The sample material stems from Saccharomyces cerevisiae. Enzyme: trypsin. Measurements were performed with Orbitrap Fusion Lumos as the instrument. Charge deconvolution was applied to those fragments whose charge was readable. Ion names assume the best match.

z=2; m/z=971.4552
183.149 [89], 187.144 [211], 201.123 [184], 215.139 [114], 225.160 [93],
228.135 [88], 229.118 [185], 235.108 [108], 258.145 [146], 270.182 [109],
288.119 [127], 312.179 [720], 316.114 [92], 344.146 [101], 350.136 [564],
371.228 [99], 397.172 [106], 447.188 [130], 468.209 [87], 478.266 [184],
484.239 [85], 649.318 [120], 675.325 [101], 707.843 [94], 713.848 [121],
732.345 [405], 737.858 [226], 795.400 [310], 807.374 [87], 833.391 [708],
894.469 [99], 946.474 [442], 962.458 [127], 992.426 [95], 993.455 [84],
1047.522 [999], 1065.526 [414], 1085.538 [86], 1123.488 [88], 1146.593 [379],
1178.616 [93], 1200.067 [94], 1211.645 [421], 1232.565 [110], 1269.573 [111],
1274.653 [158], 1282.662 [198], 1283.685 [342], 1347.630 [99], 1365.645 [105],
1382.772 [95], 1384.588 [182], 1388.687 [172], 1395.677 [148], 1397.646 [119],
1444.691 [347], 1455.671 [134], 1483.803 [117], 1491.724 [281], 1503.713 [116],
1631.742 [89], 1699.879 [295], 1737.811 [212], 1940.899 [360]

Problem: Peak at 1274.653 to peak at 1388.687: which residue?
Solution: Subtraction gives 114.034, which matches the residue mass of asparagine (N) (114.043).

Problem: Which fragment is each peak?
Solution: 312.179 [y(2)]; 675.325 [y(5)]; 732.345 [y(6)]; 833.391 [y(7)]; 946.474 [y(8)]; 1047.522 [y(9)]; 1146.593 [y(10)]; 1274.653 [y(11)]; 1388.687 [y(12)]; 1503.713 [y(13)]; 1737.811 [y(15)]; 962.458 [prec-H2O^2]; 350.136 [internal SFD]

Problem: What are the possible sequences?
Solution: GFSFDNQVTITGTFDHR (confident, 99%)

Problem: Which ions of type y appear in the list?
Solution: y2, y5, y6, y7, y8, y9, y10, y11, y12, y13 and y15.

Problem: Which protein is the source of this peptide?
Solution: Dihydrolipoyllysine-residue acetyltransferase component of pyruvate dehydrogenase complex, mitochondrial (LAT1, P12695), residues 440 to 456.

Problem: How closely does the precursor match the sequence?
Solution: Calculated m/z: 971.4581; error: -3.0 ppm.

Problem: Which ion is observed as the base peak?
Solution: Ion: y(9). m/z: 1047.522. Corresponds to the last 9 residues (TITGTFDHR), charge 1+.